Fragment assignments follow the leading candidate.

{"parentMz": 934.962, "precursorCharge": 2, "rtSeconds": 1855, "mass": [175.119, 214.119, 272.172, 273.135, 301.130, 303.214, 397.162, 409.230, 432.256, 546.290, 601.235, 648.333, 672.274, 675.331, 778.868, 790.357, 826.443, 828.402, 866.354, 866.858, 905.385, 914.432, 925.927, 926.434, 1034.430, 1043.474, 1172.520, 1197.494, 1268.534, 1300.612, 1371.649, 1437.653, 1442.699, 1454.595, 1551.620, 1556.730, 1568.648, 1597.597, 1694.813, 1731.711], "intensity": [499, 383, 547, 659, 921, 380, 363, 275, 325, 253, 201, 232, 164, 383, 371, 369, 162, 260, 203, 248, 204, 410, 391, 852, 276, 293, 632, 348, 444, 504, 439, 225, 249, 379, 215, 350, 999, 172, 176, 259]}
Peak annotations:
- y1, 175.12
- y2, 303.21
- y3, 432.26
- y5, 648.33
- y7, 914.43
- y8, 1043.47
- y9, 1172.52
- y10, 1300.61
- y11, 1371.65
- y12, 1442.70
- y13, 1556.73
- y13++, 778.87
- y14++, 828.40
- b3, 214.12
- b9, 826.44
- b14, 1437.65
Interpretation: GGVVNAAKEEHETDEKR
How sure: 99%
Intensity explained: 38%
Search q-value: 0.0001
From protein: U2 snRNP-associated SURP motif-containing protein (U2SURP, O15042)
Measured neutral mass: 1867.909 Da
Residues the ladder does not order: G1-V3, H11-E12, T13-D14

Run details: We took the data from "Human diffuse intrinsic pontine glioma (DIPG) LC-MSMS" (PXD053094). Biological source: Homo sapiens. Recorded for this sample: material: anti-Flag immunoprecipitate from whole-cell lysate; extract: Flag affinity pull-down, SDS-PAGE gel bands. The peptides come from proteins digested with trypsin. The spectra come from Q Exactive HF, and fragmentation was by HCD.